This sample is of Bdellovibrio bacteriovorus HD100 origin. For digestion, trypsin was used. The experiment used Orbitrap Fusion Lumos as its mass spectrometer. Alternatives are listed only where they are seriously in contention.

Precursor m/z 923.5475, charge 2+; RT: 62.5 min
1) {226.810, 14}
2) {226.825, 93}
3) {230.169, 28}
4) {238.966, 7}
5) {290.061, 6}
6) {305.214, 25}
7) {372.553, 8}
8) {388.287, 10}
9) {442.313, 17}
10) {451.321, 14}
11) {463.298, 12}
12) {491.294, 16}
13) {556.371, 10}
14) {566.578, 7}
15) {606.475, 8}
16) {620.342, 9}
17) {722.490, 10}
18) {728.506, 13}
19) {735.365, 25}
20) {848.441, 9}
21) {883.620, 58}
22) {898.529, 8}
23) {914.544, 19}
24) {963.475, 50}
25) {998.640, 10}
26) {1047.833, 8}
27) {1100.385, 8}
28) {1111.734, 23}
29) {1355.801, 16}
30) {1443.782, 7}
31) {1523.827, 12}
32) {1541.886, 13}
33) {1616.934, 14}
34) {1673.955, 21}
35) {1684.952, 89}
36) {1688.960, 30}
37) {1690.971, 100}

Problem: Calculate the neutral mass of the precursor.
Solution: 1845.080 Da [(m/z − 1.00728) × 2].

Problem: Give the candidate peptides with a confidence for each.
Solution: [+304.2071]-WEDLDK[+304.2071]K[+304.2071] [very high]

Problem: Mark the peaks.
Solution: 305.21 [whole tag], 451.32 [y1], 463.30 [a1], 491.29 [b1], 556.37 [y4^2+], 620.34 [b2], 735.37 [b3], 848.44 [b4], 883.62 [y2], 914.54 [prec-H2O^2+], 963.48 [b5], 998.64 [y3], 1111.73 [y4], 1355.80 [y6]

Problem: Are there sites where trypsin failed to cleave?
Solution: Yes: after K6 (1 in all).

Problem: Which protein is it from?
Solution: Molybdopterin oxidoreductase, iron-sulfur binding subunit (hmoA, Q6MML9), residues 173 to 179.